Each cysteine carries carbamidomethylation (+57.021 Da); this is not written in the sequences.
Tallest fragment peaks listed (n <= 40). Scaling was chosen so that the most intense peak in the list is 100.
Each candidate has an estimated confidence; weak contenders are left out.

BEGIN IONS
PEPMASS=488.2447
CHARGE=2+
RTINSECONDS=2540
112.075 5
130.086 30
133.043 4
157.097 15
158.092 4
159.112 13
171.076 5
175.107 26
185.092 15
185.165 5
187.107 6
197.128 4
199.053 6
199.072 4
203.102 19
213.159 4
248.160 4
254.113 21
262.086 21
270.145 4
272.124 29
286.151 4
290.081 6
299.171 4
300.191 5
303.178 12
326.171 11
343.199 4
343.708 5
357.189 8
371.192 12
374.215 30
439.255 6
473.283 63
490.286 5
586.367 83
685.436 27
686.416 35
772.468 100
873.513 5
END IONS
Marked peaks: 248.160 (y2) | 490.286 (y4) | 343.708 (y6 2+) | 290.081 (b2) | 130.086 (y1-NH3) | 133.043 (a1) | 262.086 (a2)
Possible identities:
  CEPVELTK: 90%
Mass error: +0.6 ppm
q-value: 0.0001
Another precursor seems to contribute: TTSVIVAGAR (2+, m/z 487.79): 203.102 (b2) | 303.178 (y3) | 374.215 (y4) | 473.283 (y5) | 586.367 (y6) | 685.436 (y7) | 772.468 (y8) | 873.513 (y9)

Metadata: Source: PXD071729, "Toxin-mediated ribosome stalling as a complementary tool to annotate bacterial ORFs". The analysed material came from Mycobacterium tuberculosis H37Rv. Digestion protease: trypsin. What were the spectra measured on? Orbitrap Eclipse.